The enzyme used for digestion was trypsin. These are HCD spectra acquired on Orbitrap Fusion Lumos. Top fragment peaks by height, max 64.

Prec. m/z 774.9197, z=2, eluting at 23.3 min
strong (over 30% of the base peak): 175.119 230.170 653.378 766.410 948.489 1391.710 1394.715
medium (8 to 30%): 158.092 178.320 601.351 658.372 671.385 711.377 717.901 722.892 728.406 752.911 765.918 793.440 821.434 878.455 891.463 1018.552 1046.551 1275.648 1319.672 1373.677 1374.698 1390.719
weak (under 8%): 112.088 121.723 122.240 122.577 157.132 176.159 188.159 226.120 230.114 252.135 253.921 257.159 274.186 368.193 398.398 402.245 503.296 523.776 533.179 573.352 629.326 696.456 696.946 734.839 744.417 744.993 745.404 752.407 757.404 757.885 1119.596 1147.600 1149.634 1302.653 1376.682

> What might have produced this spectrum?
1. NEK(tmt)GYGPATQVR, 0.99

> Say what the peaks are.
| m/z | ion |
|---|---|
| 112.088 | imm R-17 |
| 158.092 | y1-17 |
| 175.119 | y1 |
| 226.120 | int GPA |
| 230.114 | int TQ |
| 230.170 | intact tag |
| 257.159 | y2-17 |
| 274.186 | y2 |
| 402.245 | y3 |
| 503.296 | y4 |
| 523.776 | b8^2 |
| 573.352 | a3 |
| 601.351 | b3 |
| 629.326 | b10-18^2 |
| 653.378 | y10^2 |
| 658.372 | b4 |
| 671.385 | y6 |
| 711.377 | y7-17 |
| 717.901 | y11^2 |
| 728.406 | y7 |
| 765.918 | parent-18^2 |
| 766.410 | parent-17^2 |
| 793.440 | a5 |
| 821.434 | b5 |
| 878.455 | b6 |
| 891.463 | y8 |
| 948.489 | y9 |
| 1018.552 | a8 |
| 1046.551 | b8 |
| 1119.596 | a9 |
| 1147.600 | b9 |
| 1275.648 | b10 |

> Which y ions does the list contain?
y1, y2, y3, y4, y6, y7, y8, y9, y10 and y11.

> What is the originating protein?
Host cell factor 1 (HCFC1, P51610), residues 1987 to 1998; the same sequence is also encoded elsewhere (other genes: 1).

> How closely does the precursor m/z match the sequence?
With a calculated m/z of 774.9202, the error comes to -0.7 ppm.